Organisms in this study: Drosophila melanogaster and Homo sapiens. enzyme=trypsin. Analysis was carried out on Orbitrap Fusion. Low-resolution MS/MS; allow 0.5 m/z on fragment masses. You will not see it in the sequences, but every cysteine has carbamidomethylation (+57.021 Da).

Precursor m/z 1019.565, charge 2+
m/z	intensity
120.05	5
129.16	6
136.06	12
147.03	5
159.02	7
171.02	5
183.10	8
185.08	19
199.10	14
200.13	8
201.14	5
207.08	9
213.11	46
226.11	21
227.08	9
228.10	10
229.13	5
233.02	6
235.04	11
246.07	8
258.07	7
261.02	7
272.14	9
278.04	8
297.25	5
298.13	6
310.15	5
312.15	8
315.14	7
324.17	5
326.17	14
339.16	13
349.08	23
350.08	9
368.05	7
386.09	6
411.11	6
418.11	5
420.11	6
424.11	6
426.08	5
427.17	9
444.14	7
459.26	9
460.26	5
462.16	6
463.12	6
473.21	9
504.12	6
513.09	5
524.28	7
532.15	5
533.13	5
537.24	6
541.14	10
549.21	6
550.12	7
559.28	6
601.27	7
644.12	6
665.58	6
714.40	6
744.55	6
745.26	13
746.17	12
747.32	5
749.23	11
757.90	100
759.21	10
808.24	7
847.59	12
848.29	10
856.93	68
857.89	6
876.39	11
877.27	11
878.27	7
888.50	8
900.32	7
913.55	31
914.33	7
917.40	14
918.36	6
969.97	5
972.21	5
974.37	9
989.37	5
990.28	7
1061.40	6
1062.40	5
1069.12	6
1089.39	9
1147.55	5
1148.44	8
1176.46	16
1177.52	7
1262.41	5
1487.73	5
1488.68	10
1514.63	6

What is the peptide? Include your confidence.
- LVLPTPQISDMELQQVVK - 0.99

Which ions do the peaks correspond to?
y1 = 147.03; a2 = 185.08; b2 = 213.11; y2-H2O = 228.10; y2 = 246.07; a3 = 298.13; b3 = 326.17; y4 = 473.21; b5 = 524.28; y5 = 601.27; y6 = 714.40; b7 = 749.23; y13(2+) = 757.90; y15(2+) = 856.93; y16(2+) = 913.55; y8 = 974.37; y9 = 1089.39; y10 = 1176.46; y13 = 1514.63

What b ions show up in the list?
b2, b3, b5 and b7.